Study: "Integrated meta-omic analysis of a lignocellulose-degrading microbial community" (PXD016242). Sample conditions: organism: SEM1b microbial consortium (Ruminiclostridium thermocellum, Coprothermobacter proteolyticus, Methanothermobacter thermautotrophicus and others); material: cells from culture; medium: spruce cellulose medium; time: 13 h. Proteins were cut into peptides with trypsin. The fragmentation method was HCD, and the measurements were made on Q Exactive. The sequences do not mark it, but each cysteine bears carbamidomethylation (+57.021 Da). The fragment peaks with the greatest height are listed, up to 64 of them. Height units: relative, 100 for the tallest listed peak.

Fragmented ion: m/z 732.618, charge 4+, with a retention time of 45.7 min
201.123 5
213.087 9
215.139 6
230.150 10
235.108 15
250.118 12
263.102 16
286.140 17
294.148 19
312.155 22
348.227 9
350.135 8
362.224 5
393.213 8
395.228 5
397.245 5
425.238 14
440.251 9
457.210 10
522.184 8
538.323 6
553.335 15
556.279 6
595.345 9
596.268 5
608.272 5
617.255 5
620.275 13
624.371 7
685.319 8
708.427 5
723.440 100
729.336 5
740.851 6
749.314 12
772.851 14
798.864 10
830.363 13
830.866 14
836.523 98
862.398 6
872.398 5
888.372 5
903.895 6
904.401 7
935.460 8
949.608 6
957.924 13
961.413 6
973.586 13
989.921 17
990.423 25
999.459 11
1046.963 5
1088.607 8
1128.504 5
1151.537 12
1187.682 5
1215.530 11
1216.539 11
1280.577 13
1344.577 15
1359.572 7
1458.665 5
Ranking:
* LGIKPDVLLGDFDSIESEHLEYYM[Oxidation]K (99%)
Modifications: oxidation on M24; Chemical formula: C133H203N29O43S; Monoisotopic mass: 2926.4310 Da; Intensity explained: 83%; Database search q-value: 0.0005; Source protein: Thiamine diphosphokinase (Cthe_0577, A3DCY4); Position in protein: 41-65; Species: Acetivibrio thermocellus; Order not shown by the fragments: L1-D6, M24-K25
Marked peaks:
201.123 5 SI internal
213.087 9 PD internal
215.139 6 ?
230.150 10 y2-CH4SO
235.108 15 DF-CO internal
250.118 12 ?
263.102 16 DF internal
286.140 17 LGD internal
294.148 19 y2
312.155 22 PDV internal
348.227 9 ?
350.135 8 FDS internal
362.224 5 b7²⁺
393.213 8 y3-CH4SO
395.228 5 ?
397.245 5 ?
425.238 14 PDVL internal
440.251 9 KPDV internal
457.210 10 y3
522.184 8 ?
538.323 6 PDVLL internal
553.335 15 ?
556.279 6 y4-CH4SO
595.345 9 PDVLLG internal
596.268 5 ?
608.272 5 y9²⁺
617.255 5 ?
620.275 13 y4
624.371 7 b6
685.319 8 y5-CH4SO
708.427 5 ?
723.440 100 b7
729.336 5 y11²⁺
740.851 6 y12-CH4SO²⁺
749.314 12 y5
772.851 14 y12²⁺
798.864 10 ?
830.363 13 y13²⁺
830.866 14 y13²⁺+i
836.523 98 b8
862.398 6 y6
872.398 5 ?
888.372 5 ?
903.895 6 y14²⁺
904.401 7 y14²⁺+i
935.460 8 y7-CH4SO
949.608 6 b9
957.924 13 y16-CH4SO²⁺
961.413 6 y15²⁺
973.586 13 ?
989.921 17 y16²⁺
990.423 25 y16²⁺+i
999.459 11 y7
1046.963 5 ?
1088.607 8 ?
1128.504 5 y8
1151.537 12 y9-CH4SO
1187.682 5 ?
1215.530 11 y9
1216.539 11 y9+i
1280.577 13 y10-CH4SO
1344.577 15 y10
1359.572 7 ?
1458.665 5 ?